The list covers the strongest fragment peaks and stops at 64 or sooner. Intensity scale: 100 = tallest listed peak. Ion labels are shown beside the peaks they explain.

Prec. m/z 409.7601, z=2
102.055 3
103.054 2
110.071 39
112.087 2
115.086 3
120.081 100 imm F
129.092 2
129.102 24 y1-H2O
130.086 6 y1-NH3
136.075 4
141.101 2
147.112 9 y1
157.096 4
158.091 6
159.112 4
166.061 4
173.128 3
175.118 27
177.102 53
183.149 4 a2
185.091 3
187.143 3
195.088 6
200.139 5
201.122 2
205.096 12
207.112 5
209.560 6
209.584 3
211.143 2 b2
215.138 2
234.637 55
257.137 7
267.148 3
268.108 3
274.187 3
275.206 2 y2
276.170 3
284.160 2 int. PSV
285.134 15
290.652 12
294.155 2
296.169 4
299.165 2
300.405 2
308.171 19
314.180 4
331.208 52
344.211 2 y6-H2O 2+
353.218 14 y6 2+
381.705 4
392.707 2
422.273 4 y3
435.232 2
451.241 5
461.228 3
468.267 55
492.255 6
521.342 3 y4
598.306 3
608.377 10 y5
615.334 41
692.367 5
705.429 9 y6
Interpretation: LPSVFKK
Estimated probability: 0.99
Modified residues: none
Theoretical neutral mass: 817.5062 Da
Mass error: -0.6 ppm
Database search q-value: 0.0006
Observed mass: 817.506 Da

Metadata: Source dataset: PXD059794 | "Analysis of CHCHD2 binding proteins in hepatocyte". The sample derives from Mus musculus. Sample conditions: material: primary hepatocytes; genotype: overexpression of human CHCHD2 (adenovirus); extract: co-immunoprecipitation eluate. The digesting enzyme was trypsin. Acquisition instrument: Q Exactive HF.